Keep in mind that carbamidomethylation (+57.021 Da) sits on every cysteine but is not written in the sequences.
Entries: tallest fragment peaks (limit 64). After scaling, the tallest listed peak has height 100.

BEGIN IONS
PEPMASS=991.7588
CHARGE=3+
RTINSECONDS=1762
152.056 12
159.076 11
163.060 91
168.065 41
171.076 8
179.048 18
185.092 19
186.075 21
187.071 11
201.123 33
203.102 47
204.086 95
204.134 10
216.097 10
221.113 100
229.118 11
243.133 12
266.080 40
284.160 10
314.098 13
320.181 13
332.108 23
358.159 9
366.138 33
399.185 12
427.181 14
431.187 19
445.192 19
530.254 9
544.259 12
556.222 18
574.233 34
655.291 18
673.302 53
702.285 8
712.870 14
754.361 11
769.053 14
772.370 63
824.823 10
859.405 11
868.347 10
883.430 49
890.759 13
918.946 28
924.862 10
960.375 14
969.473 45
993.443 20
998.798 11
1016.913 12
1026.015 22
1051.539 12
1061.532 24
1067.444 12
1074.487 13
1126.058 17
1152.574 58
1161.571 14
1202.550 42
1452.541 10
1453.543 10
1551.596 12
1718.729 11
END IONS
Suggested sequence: ESDLEVVSSQQPTTNCQSSCTEGEVTT, probability 0.90
Molecular formula: C116H189N33O54S2
Calculated mass: 2972.2499 Da
Error: +1.6 ppm
Explained intensity: 35%
Backbone bonds with an ion: 10 of 26
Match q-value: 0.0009
Annotation: y2 at 221.113 | y3 at 320.181 | b3 at 332.108 | b4 at 445.192 | b5 at 574.233 | b6 at 673.302 | b7 at 772.370 | b8 at 859.405 | b10 at 1074.487 | b11 at 1202.550 | y2-H2O at 203.102 | b3-H2O at 314.098 | b4-H2O at 427.181 | b5-H2O at 556.222 | b6-H2O at 655.291 | b7-H2O at 754.361 | DLE internal at 358.159 | SSQQ internal at 431.187 | PTTNCQ internal at 702.285

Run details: Protein digestion was performed with trypsin. The peptide ions were fragmented by HCD.